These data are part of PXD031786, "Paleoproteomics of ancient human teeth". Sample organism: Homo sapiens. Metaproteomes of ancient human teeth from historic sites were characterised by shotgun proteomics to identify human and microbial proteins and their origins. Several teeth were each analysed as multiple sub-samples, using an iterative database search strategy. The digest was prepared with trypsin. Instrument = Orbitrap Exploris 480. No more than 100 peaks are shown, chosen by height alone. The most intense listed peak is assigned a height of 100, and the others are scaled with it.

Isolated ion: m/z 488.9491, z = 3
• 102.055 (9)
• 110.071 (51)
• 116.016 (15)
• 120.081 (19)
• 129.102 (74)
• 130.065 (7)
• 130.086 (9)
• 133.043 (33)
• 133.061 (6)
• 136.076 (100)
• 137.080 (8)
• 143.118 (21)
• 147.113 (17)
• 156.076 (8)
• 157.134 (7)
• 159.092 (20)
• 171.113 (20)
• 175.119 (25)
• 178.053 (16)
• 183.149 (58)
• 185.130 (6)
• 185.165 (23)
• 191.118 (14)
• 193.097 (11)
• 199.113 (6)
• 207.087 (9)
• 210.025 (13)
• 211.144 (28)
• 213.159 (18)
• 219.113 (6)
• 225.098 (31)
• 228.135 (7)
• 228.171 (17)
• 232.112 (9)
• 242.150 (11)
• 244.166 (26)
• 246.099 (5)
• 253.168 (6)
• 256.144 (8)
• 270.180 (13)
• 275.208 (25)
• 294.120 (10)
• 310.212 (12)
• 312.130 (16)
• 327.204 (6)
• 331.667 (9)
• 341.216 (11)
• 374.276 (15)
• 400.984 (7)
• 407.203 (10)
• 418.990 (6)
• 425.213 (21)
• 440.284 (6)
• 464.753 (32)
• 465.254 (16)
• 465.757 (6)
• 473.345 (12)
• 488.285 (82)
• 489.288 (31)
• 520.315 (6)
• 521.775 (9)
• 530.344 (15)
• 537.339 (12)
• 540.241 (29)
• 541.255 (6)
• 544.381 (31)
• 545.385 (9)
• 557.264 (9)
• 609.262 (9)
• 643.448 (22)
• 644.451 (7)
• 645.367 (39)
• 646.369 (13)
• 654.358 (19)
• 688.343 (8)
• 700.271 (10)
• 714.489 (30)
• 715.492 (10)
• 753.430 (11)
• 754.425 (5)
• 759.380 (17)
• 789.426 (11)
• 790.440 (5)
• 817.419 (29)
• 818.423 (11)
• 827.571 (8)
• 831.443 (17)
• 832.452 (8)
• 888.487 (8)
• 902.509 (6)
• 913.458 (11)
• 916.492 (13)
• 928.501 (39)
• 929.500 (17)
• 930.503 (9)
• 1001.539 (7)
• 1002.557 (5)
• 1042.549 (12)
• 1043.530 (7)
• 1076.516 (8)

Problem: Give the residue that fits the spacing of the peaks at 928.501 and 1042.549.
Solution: Between the peaks lies a gap of 114.048, matching asparagine (N), for which the residue mass is 114.043.

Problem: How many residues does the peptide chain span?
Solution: 12 residues.

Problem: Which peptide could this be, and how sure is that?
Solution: PIVLNPWDQVKR [0.99]

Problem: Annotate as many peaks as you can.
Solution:
159.092,immonium W
175.119,y1
183.149,a2
211.144,b2
310.212,b3
327.204,internal VLN
440.284,internal IVLN
464.753,y7^2+
465.254,y7^2+ 13C
465.757,y7^2+ 13C2
520.315,b5-NH3
521.775,y8^2+
530.344,y4
537.339,b5
645.367,y5
646.369,y5 13C
831.443,y6
832.452,y6 13C
928.501,y7
929.500,y7 13C
930.503,y7 13C2
1042.549,y8

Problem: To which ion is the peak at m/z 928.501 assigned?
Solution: m/z 928.501 is y7: the last 7 residues (PWDQVKR), charge 1+.

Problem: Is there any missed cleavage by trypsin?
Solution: The chain stayed uncut after K11, which makes 1.

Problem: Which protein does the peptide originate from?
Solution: Alpha-S2-casein (CSN1S2, P02663, Bos taurus), residues 118 to 129.

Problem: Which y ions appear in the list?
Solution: y1, y4, y5, y6, y7 and y8.